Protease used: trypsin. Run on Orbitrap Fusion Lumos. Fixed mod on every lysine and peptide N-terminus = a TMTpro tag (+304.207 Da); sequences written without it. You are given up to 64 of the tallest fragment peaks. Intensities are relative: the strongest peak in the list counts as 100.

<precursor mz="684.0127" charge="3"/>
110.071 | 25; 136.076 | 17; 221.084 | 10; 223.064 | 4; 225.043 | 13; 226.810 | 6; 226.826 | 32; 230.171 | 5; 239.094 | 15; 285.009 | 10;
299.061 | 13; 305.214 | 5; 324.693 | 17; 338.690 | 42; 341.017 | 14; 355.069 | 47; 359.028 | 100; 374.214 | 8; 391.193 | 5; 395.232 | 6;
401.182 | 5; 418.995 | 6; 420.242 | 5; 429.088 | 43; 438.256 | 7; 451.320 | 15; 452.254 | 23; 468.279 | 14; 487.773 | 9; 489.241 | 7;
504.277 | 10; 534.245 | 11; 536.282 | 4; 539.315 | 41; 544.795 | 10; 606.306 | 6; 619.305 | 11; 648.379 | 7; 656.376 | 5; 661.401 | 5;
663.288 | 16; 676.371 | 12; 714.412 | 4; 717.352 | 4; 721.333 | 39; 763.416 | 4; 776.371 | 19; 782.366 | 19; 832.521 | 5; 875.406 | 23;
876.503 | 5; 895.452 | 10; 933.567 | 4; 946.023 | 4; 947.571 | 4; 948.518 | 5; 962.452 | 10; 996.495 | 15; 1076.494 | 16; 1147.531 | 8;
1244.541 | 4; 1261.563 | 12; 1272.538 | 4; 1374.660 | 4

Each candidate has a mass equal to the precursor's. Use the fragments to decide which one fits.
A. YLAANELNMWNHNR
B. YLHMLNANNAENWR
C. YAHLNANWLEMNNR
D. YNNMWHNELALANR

C fits best. Matched b and y ion counts: 1 for A, 1 for B, 16 for C and 1 for D.

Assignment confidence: very strong
Peak annotations:
m/z 110.071: imm. H
m/z 136.076: imm. Y
m/z 305.214: whole tag
m/z 338.690: b3++
m/z 395.232: b4++
m/z 452.254: b5++
m/z 468.279: b1+
m/z 487.773: b6++
m/z 534.245: y4+
m/z 536.282: b7-NH3++
m/z 539.315: b2+
m/z 544.795: b7++
m/z 648.379: a3+
m/z 663.288: y5+
m/z 676.371: b3+
m/z 776.371: y6+
m/z 962.452: y7+
m/z 1076.494: y8+
m/z 1147.531: y9+
m/z 1244.541: y10-NH3+
m/z 1261.563: y10+
m/z 1374.660: y11+